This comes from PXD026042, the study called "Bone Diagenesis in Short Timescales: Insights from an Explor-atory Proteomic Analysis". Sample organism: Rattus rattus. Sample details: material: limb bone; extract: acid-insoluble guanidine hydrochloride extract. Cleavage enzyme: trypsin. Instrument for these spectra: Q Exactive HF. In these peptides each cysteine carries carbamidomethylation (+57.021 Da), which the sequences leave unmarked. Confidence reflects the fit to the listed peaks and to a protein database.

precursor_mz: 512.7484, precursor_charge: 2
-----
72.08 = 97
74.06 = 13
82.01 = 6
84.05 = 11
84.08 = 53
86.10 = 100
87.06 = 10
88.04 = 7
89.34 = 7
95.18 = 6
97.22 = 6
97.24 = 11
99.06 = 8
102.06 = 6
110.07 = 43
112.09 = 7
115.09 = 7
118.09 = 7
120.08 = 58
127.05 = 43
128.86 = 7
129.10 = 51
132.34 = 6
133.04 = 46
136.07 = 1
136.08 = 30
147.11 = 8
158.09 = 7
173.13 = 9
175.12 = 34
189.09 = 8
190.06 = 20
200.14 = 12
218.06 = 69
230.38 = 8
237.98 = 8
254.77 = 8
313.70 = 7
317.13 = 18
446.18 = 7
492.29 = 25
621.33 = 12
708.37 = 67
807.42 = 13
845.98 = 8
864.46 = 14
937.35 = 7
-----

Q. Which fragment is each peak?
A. 175.12: y1 +R; 492.29: y4 +GFL; 621.33: y5 +E; 708.37: y6 +S; 864.46: y8 +GV; 218.06: b2 +CG; 317.13: b3 +V; 158.09: y1-NH3; 133.04: a1; 190.06: a2; 72.08: V immonium; 84.05: E-H2O immonium; 86.10: L/I immonium; 102.06: E immonium; 112.09: R-NH3 immonium; 120.08: F immonium

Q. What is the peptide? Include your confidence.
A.
* CGVSEGFLR (very strong, 99%)

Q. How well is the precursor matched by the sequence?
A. The deviation from the calculated m/z of 512.7477 is +1.4 ppm.

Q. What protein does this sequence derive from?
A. Peptidoglycan recognition protein 1 (Pglyrp1, Q9JLN4, Rattus norvegicus), residues 142 to 150.

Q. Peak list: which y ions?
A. y1, y4, y5, y6 and y8.